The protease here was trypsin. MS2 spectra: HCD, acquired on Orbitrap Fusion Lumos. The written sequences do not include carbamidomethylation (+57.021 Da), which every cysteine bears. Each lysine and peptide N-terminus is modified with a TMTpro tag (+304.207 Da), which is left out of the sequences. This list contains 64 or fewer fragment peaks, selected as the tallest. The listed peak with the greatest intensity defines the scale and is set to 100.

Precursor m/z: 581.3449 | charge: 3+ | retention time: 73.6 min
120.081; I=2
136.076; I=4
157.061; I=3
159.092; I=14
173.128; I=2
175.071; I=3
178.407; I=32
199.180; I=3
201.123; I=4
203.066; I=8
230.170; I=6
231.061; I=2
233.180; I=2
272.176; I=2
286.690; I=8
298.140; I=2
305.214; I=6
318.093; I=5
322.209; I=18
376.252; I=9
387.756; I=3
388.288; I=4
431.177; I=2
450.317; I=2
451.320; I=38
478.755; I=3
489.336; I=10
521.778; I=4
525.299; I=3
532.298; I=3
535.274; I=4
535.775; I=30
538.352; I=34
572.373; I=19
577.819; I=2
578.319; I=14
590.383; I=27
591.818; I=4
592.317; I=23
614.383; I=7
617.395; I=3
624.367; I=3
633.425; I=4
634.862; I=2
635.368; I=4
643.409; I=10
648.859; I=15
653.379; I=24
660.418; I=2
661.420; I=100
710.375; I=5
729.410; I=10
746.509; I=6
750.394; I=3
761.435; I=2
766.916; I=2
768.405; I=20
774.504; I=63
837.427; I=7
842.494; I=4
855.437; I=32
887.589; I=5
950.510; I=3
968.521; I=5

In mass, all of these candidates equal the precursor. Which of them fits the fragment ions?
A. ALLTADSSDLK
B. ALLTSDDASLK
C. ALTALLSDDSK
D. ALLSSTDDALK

It is C, ALTALLSDDSK.

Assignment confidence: firm
Matched peaks: {"b4": 661.420, "b5": 774.504, "y1": 451.320, "y2": 538.352, "y5": 855.437, "b3": 590.383, "y3": 653.379, "y4": 768.405, "b3-H2O": 572.373, "b4-H2O": 643.409, "b2": 489.336, "b1": 376.252, "int SD": 203.066, "y5-H2O": 837.427, "tag ion": 305.214, "a5": 746.509, "int SDD": 318.093, "b6": 887.589, "y6": 968.521, "a4": 633.425, "y3-H2O": 635.368, "int LS": 201.123, "int SD-CO": 175.071, "y7-H2O 2+": 532.298, "y4-H2O": 750.394, "y6-H2O": 950.510, "int LS-CO": 173.128, "int LSDD": 431.177, "int DD": 231.061}